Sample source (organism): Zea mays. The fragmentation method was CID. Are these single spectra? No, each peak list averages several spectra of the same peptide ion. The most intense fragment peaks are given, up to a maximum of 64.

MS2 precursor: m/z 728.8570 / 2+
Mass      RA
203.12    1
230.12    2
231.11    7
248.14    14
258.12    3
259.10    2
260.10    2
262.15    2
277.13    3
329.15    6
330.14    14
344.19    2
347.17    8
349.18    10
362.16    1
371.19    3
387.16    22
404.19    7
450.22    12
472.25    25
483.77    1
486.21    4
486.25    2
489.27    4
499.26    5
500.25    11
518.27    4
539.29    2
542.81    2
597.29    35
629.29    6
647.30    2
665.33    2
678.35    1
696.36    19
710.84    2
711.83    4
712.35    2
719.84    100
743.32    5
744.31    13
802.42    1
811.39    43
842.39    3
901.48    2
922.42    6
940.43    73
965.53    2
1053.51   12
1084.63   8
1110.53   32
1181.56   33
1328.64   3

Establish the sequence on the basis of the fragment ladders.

The precursor m/z of 728.8570 at charge 2+ translates to a neutral mass of 1455.699 Da.

y series, read from the C-terminus, beginning at water plus a proton (19.018):
y2 262.15: +243.13 = a gap, perhaps D + K, or R + S
y3 349.18: +87.03 = S
y4 450.22: +101.04 = T
y5 597.29: +147.07 = F
y6 696.36: +99.07 = V
y7 811.39: +115.03 = D
y8 940.43: +129.04 = E
y9 1053.51: +113.08 = L/I
y10 1110.53: +57.02 = G
y11 1181.56: +71.03 = A
y12 1328.64: +147.08 = F
Delta mass, final y ion to intact peptide (MH+): 128.07 = Q

The b series is read from the N-terminus and starts from a proton (1.007):
b(n) 347.17: +346.16 = an unread stretch
b(n) 404.19: +57.02 = G

So far the sequence reads QFAGLEDVFTS[243.13 Da], with masses in place of the unread parts. L is written for L/I.

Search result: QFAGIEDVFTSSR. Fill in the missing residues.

SR accounts for the 243.13 gap (calc. 243.133).
Its calculated mass is 1455.699 Da, and the precursor gives 1455.699.

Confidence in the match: almost certain
Fragment matches: 262.15 [y2]; 349.18 [y3]; 450.22 [y4]; 597.29 [y5]; 696.36 [y6]; 811.39 [y7]; 940.43 [y8]; 1053.51 [y9]; 1110.53 [y10]; 1181.56 [y11]; 1328.64 [y12]; 347.17 [b3]; 404.19 [b4]; 678.35 [y6-18]; 922.42 [y8-18]; 258.12 [b2-18]; 259.10 [b2-17]; 329.15 [b3-18]; 330.14 [b3-17]; 387.16 [b4-17]; 499.26 [b5-18]; 500.25 [b5-17]; 629.29 [b6-17]; 743.32 [b7-18]; 744.31 [b7-17]; 842.39 [b8-18]; 248.14 [a2]; 719.84 [precursor-18^2]; 362.16 [int DVF]; 371.19 [int AGIE]